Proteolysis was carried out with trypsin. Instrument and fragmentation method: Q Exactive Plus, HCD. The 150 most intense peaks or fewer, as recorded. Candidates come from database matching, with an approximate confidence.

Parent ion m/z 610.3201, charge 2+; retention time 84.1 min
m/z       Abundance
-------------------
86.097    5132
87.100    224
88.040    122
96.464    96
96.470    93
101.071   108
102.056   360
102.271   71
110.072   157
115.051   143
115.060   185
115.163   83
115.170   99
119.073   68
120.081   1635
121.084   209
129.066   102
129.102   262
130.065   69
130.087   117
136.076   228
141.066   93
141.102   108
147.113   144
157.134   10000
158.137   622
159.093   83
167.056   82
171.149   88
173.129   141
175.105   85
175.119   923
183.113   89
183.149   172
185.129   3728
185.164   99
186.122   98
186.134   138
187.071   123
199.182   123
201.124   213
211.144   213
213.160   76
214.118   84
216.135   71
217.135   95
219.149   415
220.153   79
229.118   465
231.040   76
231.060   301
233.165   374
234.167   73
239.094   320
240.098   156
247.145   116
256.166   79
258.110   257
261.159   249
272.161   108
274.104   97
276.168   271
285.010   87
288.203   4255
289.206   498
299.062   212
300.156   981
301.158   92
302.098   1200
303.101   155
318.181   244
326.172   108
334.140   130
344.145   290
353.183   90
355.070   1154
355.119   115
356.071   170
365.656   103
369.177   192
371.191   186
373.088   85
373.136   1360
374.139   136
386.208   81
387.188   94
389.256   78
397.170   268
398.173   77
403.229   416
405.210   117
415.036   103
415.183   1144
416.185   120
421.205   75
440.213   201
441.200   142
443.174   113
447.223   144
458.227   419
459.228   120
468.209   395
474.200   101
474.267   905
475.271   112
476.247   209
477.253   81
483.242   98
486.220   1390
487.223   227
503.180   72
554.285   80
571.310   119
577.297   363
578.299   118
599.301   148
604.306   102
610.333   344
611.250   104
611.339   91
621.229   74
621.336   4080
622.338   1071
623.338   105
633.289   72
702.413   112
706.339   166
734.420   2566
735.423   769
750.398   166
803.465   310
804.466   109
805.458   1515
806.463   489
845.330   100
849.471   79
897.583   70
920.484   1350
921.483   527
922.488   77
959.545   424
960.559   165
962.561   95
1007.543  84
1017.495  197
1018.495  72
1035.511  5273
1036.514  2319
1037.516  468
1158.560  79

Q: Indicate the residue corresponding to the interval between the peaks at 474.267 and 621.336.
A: Gap of 147.069 observed, consistent with residue mass 147.068 for phenylalanine (F).

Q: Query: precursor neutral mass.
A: 1218.626 Da. Working: subtract the proton mass 1.00728 from the m/z, then multiply by 2.

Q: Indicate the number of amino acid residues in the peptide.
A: It has 11 residues.

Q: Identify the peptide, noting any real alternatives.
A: AIDDAIFADIR, 99%

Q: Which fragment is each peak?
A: 86.097 (immonium L/I), 87.100 (immonium L/I+i), 88.040 (immonium D), 120.081 (immonium F), 121.084 (immonium F+i), 157.134 (a2), 158.137 (a2+i), 175.119 (y1), 185.129 (b2), 186.134 (b2+i), 187.071 (int DA), 201.124 (int ID-28), 229.118 (int ID), 231.060 (int DD), 233.165 (int IF-28), 234.167 (int IF-28+i), 261.159 (int IF), 272.161 (a3), 288.203 (y2), 289.206 (y2+i), 300.156 (b3), 301.158 (b3+i), 302.098 (int DDA), 303.101 (int DDA+i), 334.140 (int FAD), 344.145 (int IDD), 386.208 (y3-17), 387.188 (a4), 397.170 (b4-18), 398.173 (b4-18+i), 403.229 (y3), 415.183 (b4), 416.185 (b4+i), 447.223 (int DAIF), 458.227 (a5), 459.228 (a5+i), 468.209 (b5-18), 474.267 (y4), 475.271 (y4+i), 486.220 (b5), 487.223 (b5+i), 571.310 (a6), 599.301 (b6), 604.306 (y5-17), 621.336 (y5), 622.338 (y5+i), 623.338 (y5+2i), 734.420 (y6), 735.423 (y6+i), 805.458 (y7), 806.463 (y7+i), 920.484 (y8), 921.483 (y8+i), 922.488 (y8+2i), 1017.495 (y9-18), 1018.495 (y9-18+i), 1035.511 (y9), 1036.514 (y9+i), 1037.516 (y9+2i)

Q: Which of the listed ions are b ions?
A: b2, b3, b4, b5 and b6.